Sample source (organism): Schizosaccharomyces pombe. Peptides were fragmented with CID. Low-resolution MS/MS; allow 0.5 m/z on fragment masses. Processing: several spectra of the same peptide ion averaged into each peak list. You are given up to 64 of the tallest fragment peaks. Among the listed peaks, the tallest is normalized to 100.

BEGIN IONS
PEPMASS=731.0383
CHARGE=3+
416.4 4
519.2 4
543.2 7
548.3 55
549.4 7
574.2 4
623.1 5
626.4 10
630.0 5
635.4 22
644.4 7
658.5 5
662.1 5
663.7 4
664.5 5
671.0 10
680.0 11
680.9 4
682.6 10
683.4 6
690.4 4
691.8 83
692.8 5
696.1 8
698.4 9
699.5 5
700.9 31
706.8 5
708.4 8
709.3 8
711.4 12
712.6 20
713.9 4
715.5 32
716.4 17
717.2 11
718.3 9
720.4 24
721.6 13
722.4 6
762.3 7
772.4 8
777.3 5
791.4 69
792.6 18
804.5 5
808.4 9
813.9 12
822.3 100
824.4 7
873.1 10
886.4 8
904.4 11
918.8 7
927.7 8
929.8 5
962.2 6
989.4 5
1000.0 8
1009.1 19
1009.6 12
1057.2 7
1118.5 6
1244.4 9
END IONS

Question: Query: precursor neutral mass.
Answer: Multiplying (m/z − 1.00728) by 3 gives a neutral mass of 2190.093 Da.

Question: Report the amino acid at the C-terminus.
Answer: Arginine, written R.

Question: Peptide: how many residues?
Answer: Number of residues: 18.

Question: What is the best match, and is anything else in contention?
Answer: HNVPLETMYTTIGWPLYR
Match confidence: 0.99

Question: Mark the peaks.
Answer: 548.3 is y4, 549.4 is y4 isotope, 626.4 is y10-H2O²⁺, 635.4 is y10²⁺ or b11-H2O²⁺, 644.4 is b11²⁺, 690.4 is b6, 691.8 is b12-H2O²⁺ or y11-H2O²⁺, 700.9 is y11²⁺ or b12²⁺, 720.4 is b13-H2O²⁺, 791.4 is y6 or b7, 822.3 is b14²⁺, 904.4 is y7, 927.7 is b16²⁺, 1000.0 is b17-H2O²⁺, 1009.1 is b17²⁺

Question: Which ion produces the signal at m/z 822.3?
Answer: Peak m/z 822.3 -> b14²⁺: the first 14 residues (HNVPLETMYTTIGW), charge 2+.

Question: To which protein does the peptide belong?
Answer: Eukaryotic translation initiation factor 2 subunit alpha (tif211, P56286), residues 119 to 136.

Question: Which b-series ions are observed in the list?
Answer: b6, b11, b14, b16 and b17.

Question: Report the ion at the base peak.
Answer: Identity of m/z 822.3: b14²⁺ - the first 14 residues (HNVPLETMYTTIGW), charge 2+.